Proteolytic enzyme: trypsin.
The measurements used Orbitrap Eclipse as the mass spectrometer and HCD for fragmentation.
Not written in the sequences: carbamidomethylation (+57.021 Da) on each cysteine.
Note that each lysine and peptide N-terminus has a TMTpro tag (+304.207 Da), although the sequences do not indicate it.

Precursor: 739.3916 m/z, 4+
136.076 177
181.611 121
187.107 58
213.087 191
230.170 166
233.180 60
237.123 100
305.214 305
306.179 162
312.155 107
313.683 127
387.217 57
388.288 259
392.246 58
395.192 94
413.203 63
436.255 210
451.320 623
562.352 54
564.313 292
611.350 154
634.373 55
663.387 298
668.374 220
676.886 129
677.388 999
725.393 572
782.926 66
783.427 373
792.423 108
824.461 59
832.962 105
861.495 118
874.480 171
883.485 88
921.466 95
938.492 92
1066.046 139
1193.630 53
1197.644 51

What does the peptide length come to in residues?
Peptide length = 18 residues.

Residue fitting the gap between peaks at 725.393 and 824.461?
The gap is 99.068, which matches valine (V), residue mass 99.068.

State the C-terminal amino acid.
That is lysine (K).

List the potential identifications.
MQVEEKPDVTYSDVGGCK
Confidence: 0.99

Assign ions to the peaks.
{"451.320": "y1 +K", "611.350": "y2 +C", "306.179": "y2^2", "668.374": "y3 +G", "725.393": "y4 +G", "824.461": "y5 +V", "436.255": "b1 +M", "564.313": "b2 +Q", "663.387": "b3 +V", "792.423": "b4 +E", "921.466": "b5 +E", "677.388": "b6^2 +K", "783.427": "b8^2 +PD", "832.962": "b9^2 +V", "883.485": "b10^2 +T", "1066.046": "b13^2 +YSD", "874.480": "b10-18^2", "213.087": "internal PD", "312.155": "internal PDV", "413.203": "internal PDVT", "562.352": "internal EK", "136.076": "immonium Y", "305.214": "tag ion"}